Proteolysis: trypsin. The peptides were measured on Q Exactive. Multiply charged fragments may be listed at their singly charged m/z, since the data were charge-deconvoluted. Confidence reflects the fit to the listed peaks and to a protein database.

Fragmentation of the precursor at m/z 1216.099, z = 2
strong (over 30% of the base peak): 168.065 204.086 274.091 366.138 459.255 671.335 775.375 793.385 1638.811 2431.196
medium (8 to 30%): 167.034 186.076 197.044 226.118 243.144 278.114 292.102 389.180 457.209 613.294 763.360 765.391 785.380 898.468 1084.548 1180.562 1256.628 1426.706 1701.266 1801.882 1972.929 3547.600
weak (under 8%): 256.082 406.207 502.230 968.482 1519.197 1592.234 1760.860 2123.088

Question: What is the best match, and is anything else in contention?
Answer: (-17.03)-QLYNKYPDAVATWLNPDPSQK [99%]

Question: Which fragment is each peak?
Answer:
243.144  internal-NK
278.114  internal-YN
406.207  internal-YNK
459.255  y4+
502.230  b4+
613.294  b5-NH3+
671.335  y6+
765.391  a6+
775.375  b6-H2O+
785.380  y7+
793.385  b6+
898.468  y8+
1084.548  y9+
1256.628  y11+
1638.811  y15+
1760.860  b15+
1801.882  y16+
1972.929  b17+
2431.196  p+